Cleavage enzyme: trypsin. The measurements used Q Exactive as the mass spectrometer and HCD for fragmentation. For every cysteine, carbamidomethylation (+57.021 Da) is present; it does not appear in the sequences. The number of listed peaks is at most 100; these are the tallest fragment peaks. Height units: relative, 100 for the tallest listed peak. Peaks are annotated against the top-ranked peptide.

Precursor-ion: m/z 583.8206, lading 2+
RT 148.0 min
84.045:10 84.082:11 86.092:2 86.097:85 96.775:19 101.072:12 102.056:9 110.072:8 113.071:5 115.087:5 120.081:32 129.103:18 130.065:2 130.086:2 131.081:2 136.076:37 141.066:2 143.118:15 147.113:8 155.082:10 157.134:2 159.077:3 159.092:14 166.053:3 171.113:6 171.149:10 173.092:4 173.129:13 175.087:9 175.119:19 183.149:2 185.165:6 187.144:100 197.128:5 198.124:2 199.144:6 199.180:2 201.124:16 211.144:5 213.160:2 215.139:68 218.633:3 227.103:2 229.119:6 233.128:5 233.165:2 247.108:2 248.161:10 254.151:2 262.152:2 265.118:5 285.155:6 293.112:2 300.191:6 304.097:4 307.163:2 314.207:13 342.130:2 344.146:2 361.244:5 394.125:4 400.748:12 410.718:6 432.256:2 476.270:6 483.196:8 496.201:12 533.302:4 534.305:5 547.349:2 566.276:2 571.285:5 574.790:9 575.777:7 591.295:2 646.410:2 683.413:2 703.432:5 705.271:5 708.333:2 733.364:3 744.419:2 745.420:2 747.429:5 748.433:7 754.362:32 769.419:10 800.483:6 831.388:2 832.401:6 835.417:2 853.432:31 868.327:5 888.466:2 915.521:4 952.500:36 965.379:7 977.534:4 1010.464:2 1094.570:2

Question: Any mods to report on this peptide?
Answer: Negative.

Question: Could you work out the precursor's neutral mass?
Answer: A neutral mass of 1165.627 Da follows from (m/z − 1.00728) × 2.

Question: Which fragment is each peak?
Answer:
a2 187.144
imm. L/I 86.097
b2 215.139
imm. Y 136.076
y8 952.500
y6 754.362
y7 853.432
y1-H2O 129.103
DL-CO internal 201.124
b3 314.207
imm. K-NH3 84.082
VV-CO internal 171.149
y2 248.161
y1 147.113
DL internal 229.119
LV-CO internal 185.165
y4 476.270
VV internal 199.144
y3 361.244
b2-H2O 197.128
YDD internal 394.125
LV internal 213.160
y1-NH3 130.086
y5 591.295
DDL internal 344.146
y7-H2O 835.417

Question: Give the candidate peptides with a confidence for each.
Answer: TLVVYDDLTK - 99%

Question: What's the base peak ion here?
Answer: The signal at m/z 187.144 is annotated a2: the first 2 residues (TL), charge 1+, minus CO.

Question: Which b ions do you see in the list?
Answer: b2 and b3.